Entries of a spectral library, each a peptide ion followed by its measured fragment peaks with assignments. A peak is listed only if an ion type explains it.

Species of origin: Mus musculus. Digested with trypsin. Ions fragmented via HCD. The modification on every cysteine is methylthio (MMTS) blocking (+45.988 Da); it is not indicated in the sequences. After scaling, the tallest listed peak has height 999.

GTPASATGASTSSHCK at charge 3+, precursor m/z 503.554
(141.102 345) <internal PA-CO>
(147.113 69) <y1>
(159.077 584) <b2>
(161.092 57) <internal ST-CO>
(169.097 422) <internal PA>
(189.087 80) <internal ST>
(212.103 83) <internal ASA-H2O>
(230.114 61) <internal ASA>
(238.119 118) <b3-H2O>
(256.129 282) <b3>
(260.124 59) <internal SAT>
(296.110 267) <y2>
(299.170 65) <a4>
(304.120 80) <y5++>
(309.156 176) <b4-H2O>
(317.146 42) <internal SATG>
(327.167 238) <b4>
(345.639 54) <y6-H2O++>
(354.644 225) <y6++>
(389.155 73) <y7-H2O++>
(396.188 77) <b5-H2O>
(398.160 381) <y7++>
(414.198 38) <b5>
(428.215 121) <internal PASAT>
(433.164 140) <y3>
(433.678 58) <y8++>
(450.864 986) <y14+++>
(462.189 91) <y9++>
(467.225 350) <b6-H2O>
(485.236 365) <b6>
(512.713 272) <y10++>
(520.201 333) <y4>
(539.226 42) <y11-H2O++>
(548.232 113) <y11++>
(582.742 186) <y12-H2O++>
(589.222 54) <y5-H2O>
(591.747 379) <y12++>
(607.233 935) <y5>
(607.282 62) <b14++>
(618.262 107) <y13-H2O++>
(625.294 260) <b8-H2O>
(627.266 275) <y13++>
(643.306 73) <b8>
(666.787 224) <y14-H2O++>
(675.793 879) <y14++>
(690.270 53) <y6-H2O>
(708.280 719) <y6>
(777.305 64) <y7-H2O>
(795.312 999) <y7>
(866.349 258) <y8>
(905.361 74) <y9-H2O>
(923.371 711) <y9>
(1006.410 46) <y10-H2O>
(1024.419 553) <y10>
(1095.456 170) <y11>
(1164.479 47) <y12-H2O>
(1182.488 412) <y12>
(1253.525 159) <y13>
Match confidence: near certain, 99%

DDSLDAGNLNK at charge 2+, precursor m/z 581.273
(84.081 165) <K-NH3 immonium>
(86.097 626) <L/I immonium>
(87.056 30) <N immonium>
(88.040 92) <a1>
(129.102 410) <y1-H2O>
(130.087 123) <y1-NH3>
(147.113 215) <y1>
(203.066 313) <a2>
(231.061 619) <b2>
(244.128 35) <y2-NH3>
(261.156 271) <y2>
(290.098 86) <a3>
(298.139 79) <internal DSL-H2O>
(300.083 478) <b3-H2O>
(316.150 98) <internal DSL>
(318.093 420) <b3>
(358.136 99) <internal DAGN>
(374.240 78) <y3>
(413.167 91) <b4-H2O>
(528.277 29) <y5-NH3>
(545.305 319) <y5>
(599.314 34) <y6-NH3>
(616.342 422) <y6>
(714.340 71) <y7-NH3>
(731.369 999) <y7>
(844.453 261) <y8>
(931.487 124) <y9>
Match confidence: near certain, 99%

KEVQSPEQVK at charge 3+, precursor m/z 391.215
(60.045 449) <S immonium>
(70.066 825) <P immonium>
(72.081 316) <V immonium>
(74.061 82) <y1++>
(84.045 692) <E-H2O immonium>
(84.081 999) <K-NH3 immonium>
(101.071 269) <Q immonium>
(102.055 100) <E immonium>
(121.065 80) <b2-NH3++>
(129.102 805) <y1-H2O>
(130.086 358) <y1-NH3>
(147.113 530) <y1>
(243.140 84) <b4++>
(258.144 191) <b2>
(300.671 443) <y5++>
(357.213 460) <b3>
(374.240 410) <y3>
(485.272 289) <b4>
(503.283 181) <y4>
(600.334 286) <y5>
Match confidence: near certain, 99%

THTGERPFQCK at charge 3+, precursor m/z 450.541
(147.113 304) <y1>
(204.077 46) <y3-NH3++>
(211.119 109) <a2>
(221.103 66) <b2-H2O>
(239.114 716) <b2>
(296.109 182) <y2>
(340.162 55) <b3>
(407.140 42) <y3-NH3>
(412.698 42) <y6++>
(416.859 507) <y10+++>
(444.220 80) <internal TGER>
(444.538 338) <parent-H2O+++>
(454.724 44) <b8-H2O++>
(463.728 61) <b8++>
(505.730 236) <y8++>
(518.753 88) <b9-H2O++>
(527.758 69) <b9++>
(547.250 115) <y9-H2O++>
(556.255 999) <y9++>
(615.779 78) <y10-H2O++>
(624.785 73) <y10++>
(668.289 111) <y5>
(1010.454 44) <y8>
Match confidence: near certain, 99%

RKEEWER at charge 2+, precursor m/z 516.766
(84.045 39) <E-H2O immonium>
(84.081 144) <K-NH3 immonium>
(102.055 33) <E immonium>
(112.087 134) <R-NH3 immonium>
(157.108 119) <y1-H2O>
(175.119 836) <y1>
(490.241 184) <y3>
(507.762 162) <parent-H2O++>
(508.252 999) <parent-NH3++>
(543.287 182) <b4>
(619.284 102) <y4>
(748.322 42) <y5>
(858.413 276) <b6>
(876.422 129) <y6>
Match confidence: near certain, 98%

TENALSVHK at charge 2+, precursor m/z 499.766
(72.081 98) <V immonium>
(74.061 329) <a1>
(84.045 453) <E-H2O immonium>
(84.081 442) <K-NH3 immonium>
(86.097 362) <L/I immonium>
(102.055 297) <E immonium>
(110.072 359) <H immonium>
(129.102 652) <y1-H2O>
(130.086 126) <y1-NH3>
(147.113 513) <y1>
(203.102 999) <a2>
(213.087 104) <b2-H2O>
(231.097 602) <b2>
(266.161 122) <y2-H2O>
(284.172 410) <y2>
(299.171 74) <internal NAL>
(345.141 71) <b3>
(470.272 298) <y4>
(583.360 137) <y5>
(636.378 84) <y6-H2O>
(654.393 272) <y6>
(768.438 623) <y7>
Match confidence: near certain, 99%